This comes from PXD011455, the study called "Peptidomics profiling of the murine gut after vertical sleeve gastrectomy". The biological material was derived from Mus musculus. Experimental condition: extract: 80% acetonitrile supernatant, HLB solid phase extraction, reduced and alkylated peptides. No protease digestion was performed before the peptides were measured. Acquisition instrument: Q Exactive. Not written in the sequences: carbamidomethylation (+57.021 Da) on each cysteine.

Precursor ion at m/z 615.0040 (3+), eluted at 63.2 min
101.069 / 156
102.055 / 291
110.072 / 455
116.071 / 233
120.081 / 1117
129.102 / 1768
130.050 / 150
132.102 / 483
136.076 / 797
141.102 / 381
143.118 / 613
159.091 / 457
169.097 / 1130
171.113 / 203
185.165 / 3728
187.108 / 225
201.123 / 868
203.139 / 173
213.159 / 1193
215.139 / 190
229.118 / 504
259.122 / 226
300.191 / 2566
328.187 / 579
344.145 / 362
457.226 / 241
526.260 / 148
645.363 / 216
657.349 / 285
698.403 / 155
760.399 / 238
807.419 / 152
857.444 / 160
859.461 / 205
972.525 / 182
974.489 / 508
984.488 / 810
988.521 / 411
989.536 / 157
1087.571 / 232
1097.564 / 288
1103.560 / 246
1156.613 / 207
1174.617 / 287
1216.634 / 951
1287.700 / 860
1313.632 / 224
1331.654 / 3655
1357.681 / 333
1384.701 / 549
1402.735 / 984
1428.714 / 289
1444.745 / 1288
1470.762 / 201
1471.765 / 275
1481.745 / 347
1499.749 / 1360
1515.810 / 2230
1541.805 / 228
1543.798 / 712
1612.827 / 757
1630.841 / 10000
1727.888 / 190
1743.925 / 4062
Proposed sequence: VLDLDLFRVDKGGDPAL, probability 0.99
Chemical formula: C83H135N21O26
Calculated monoisotopic mass: 1841.9887 Da
Mass error: +0.8 ppm
Intensity explained: 64%
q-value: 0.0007
Taxon: Mus musculus
Fragment ions:
y15+ 1630.841
y16+ 1743.925
a2+ 185.165
y3+ 300.191
y14+ 1515.810
b2+ 213.159
int(PA) 169.097
imm(F) 120.081
y13+ 1402.735
int(LD-CO) 201.123
y12+ 1287.700
y15-H2O+ 1612.827
b14+ 1543.798
b3+ 328.187
y13-H2O+ 1384.701
int(LD) 229.118
y1+ 132.102
int(PA-CO) 141.102
int(DLD) 344.145
y11+ 1174.617
y7+ 657.349
int(LDLD) 457.226
y11-H2O+ 1156.613
y2+ 203.139
y15-NH3++ 807.419